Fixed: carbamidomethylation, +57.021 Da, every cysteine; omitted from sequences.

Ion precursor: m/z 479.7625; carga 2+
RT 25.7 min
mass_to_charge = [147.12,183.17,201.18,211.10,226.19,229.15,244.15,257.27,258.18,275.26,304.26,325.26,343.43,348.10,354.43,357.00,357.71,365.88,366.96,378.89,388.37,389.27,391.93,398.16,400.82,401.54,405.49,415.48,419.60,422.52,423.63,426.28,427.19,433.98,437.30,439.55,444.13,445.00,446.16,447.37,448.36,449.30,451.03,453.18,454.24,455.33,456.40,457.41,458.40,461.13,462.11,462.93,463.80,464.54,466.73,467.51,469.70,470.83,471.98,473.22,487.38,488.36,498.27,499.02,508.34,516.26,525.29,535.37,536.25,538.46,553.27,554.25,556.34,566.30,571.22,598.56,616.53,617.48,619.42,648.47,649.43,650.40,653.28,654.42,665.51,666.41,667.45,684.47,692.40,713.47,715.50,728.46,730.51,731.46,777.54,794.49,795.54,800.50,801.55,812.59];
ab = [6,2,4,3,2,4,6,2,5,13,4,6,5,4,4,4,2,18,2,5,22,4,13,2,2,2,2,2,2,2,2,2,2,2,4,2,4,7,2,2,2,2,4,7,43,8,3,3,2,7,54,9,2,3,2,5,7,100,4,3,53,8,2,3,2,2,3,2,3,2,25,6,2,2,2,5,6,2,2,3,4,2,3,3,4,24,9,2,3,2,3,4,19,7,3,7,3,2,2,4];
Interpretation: EVNEVIQK (secure, 99%)
Mods: none; Calculated mass: 957.5131 Da; Precursor mass error: -2.8 ppm; Intensity explained: 55%; Backbone bonds with an ion: 6 of 7; Protein match: Bridge-like lipid transfer protein family member 1 (Bltp1, A2AAE1); Position in protein: 3120-3127; Taxon: Mus musculus; Precursor neutral mass: 957.510 Da
Peak labels: 147.12 [y1] | 201.18 [a2] | 211.10 [b2-H2O] | 229.15 [b2] | 257.27 [y2-H2O] | 258.18 [y2-NH3] | 275.26 [y2] | 325.26 [b3-H2O] | 365.88 [y6^2+] | 388.37 [y3] | 389.27 [y3 isotope] | 454.24 [b4-H2O] | 470.83 [prec-H2O^2+] | 487.38 [y4] | 488.36 [y4 isotope] | 553.27 [b5-H2O] | 616.53 [y5] | 617.48 [y5 isotope] | 666.41 [b6-H2O] | 684.47 [b6] | 730.51 [y6] | 731.46 [y6 isotope] | 794.49 [b7-H2O]

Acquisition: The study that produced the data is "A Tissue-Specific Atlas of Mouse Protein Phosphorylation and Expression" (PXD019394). The sample is from Mus musculus. Experimental condition: run type: fraction series; material: brain; extract: whole proteome, in-gel tryptic digest; fraction: 1. The peptides come from proteins digested with trypsin. Fragmentation was carried out by CID, with LTQ Orbitrap as the instrument. Fragment m/z values are accurate only to about 0.5.